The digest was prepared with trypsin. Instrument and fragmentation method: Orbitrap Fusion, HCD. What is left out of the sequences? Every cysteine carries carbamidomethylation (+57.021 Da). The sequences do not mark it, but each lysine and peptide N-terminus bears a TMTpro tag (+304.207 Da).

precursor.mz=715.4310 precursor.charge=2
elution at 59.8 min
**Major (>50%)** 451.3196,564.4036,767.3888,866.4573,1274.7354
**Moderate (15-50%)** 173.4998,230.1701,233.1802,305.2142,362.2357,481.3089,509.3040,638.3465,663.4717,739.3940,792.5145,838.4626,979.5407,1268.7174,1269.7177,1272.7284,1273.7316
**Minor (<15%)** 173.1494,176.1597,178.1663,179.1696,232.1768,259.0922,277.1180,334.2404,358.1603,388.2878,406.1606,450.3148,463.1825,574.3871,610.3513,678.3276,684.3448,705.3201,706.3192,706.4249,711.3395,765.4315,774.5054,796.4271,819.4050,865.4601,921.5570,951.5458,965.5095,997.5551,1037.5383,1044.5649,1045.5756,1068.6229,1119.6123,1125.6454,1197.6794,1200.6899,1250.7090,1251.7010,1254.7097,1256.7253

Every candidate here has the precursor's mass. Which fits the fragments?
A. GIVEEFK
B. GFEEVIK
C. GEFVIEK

B
Matched b and y ions by option: 5 for A, 12 for B and 6 for C.

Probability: 99%
Explained peaks:
451.3196 → y1
564.4036 → y2
663.4717 → y3
792.5145 → y4
921.5570 → y5
1068.6229 → y6
362.2357 → b1
509.3040 → b2
638.3465 → b3
767.3888 → b4
866.4573 → b5
979.5407 → b6
774.5054 → y4-H2O
334.2404 → a1
481.3089 → a2
610.3513 → a3
739.3940 → a4
838.4626 → a5
951.5458 → a6
706.4249 → precursor-H2O++
259.0922 → internal EE
277.1180 → internal FE
358.1603 → internal EEV
406.1606 → internal FEE
305.2142 → intact tag